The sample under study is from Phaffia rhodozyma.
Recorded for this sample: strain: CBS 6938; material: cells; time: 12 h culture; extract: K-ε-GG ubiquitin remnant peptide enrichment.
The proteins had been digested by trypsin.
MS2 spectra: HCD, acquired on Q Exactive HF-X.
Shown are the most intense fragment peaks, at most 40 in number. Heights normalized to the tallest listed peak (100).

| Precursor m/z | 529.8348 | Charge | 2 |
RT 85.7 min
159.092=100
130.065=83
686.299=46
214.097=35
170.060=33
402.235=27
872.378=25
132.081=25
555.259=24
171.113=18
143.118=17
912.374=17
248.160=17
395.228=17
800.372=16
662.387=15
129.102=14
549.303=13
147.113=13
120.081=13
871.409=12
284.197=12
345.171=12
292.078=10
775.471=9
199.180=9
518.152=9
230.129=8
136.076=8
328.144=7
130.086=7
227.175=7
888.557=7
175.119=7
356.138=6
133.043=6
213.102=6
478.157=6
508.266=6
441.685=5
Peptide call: AVLLLFPTGK
Confidence in the match: 0.99
Competing matches: nothing close
Mods: none; Formula: C52H87N11O12; Calculated mass: 1057.6536 Da; Matched intensity: 23%; Bonds covered: 6 of 9; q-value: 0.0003
Peak annotations: 120.08 (imm F) | 129.10 (y1-H2O+) | 130.09 (y1-NH3+) | 143.12 (a2+) | 147.11 (y1+) | 171.11 (b2+) | 284.20 (b3+) | 402.24 (y4+) | 549.30 (y5+) | 662.39 (y6+) | 775.47 (y7+) | 888.56 (y8+)
Another precursor seems to contribute: WWMC(cam)FTK/2 at m/z 529.73, with 248.16 (y2+) | 395.23 (y3+) | 555.26 (y4+) | 686.30 (y5+) | 872.38 (y6+)